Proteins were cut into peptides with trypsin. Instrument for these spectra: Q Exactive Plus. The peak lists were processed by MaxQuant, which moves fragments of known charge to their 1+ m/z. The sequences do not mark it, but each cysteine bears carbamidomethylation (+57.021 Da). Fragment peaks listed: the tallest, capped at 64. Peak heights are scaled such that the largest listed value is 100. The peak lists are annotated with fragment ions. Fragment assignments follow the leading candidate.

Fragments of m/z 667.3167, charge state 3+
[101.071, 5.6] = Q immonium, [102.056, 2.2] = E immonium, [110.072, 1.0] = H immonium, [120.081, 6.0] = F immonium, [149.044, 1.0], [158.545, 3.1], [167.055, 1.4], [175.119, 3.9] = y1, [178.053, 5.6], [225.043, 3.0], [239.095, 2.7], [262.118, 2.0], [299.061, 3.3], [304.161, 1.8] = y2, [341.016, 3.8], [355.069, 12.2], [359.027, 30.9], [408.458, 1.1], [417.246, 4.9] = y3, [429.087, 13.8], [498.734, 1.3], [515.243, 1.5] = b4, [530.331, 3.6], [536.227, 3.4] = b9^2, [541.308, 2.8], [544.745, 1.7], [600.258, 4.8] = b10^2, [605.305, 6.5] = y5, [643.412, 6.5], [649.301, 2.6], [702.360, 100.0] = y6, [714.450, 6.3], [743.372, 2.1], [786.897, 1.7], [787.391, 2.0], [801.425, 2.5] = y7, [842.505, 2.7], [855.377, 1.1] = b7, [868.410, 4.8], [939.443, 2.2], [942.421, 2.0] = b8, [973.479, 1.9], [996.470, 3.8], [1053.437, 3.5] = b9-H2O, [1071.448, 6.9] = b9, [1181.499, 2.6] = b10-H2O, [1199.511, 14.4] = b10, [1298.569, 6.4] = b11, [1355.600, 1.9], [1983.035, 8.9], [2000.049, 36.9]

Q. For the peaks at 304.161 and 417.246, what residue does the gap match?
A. The gap is 113.085, which matches leucine or isoleucine (L/I), residue mass 113.084.

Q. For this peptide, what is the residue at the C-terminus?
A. Arginine [R].

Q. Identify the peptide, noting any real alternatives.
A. FMVHPDQSEQVPGMIER
Reliability: confident, 99%

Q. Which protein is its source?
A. Small ribosomal subunit protein bS6 (rpsF, P0A4D1), residues 8 to 24.